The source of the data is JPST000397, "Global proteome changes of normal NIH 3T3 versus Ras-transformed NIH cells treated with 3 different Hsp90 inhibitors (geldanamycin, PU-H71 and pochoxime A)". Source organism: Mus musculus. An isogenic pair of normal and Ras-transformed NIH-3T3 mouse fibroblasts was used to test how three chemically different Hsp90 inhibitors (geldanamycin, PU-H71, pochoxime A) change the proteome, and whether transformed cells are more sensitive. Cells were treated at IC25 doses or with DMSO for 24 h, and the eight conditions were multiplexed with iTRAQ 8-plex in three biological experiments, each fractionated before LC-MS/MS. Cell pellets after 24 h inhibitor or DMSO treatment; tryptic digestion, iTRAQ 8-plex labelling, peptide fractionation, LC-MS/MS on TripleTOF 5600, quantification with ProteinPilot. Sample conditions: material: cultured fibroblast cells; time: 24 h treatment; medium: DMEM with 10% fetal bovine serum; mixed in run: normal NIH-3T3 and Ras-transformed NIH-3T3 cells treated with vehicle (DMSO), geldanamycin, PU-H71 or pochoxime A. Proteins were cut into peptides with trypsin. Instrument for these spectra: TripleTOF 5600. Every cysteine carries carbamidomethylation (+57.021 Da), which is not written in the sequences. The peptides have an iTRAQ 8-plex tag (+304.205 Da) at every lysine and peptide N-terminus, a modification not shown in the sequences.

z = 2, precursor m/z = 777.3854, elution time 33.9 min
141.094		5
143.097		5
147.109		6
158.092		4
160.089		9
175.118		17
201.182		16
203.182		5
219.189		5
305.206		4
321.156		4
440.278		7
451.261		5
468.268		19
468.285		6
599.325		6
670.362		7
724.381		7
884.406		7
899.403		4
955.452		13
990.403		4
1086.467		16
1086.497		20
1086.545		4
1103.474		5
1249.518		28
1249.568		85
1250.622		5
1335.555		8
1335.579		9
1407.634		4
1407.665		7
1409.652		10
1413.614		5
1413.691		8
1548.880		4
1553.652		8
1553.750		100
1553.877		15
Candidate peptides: {"YMACCLLYR": 0.90}
Mods: only the fixed ones | Matched intensity: 44% | Cleavages seen: 7 of 8 | Precursor neutral mass: 1552.756 Da | Order taken from the database: L7-Y8
Fragment ions:
y1	175.118
y3	451.261
y5	724.381
y6	884.406
y7	955.452
y8	1086.497
b1	468.268
b2	599.325
b3	670.362
b5	990.403
y1-NH3	158.092
y2-NH3	321.156
a1	440.278
precursor	1553.750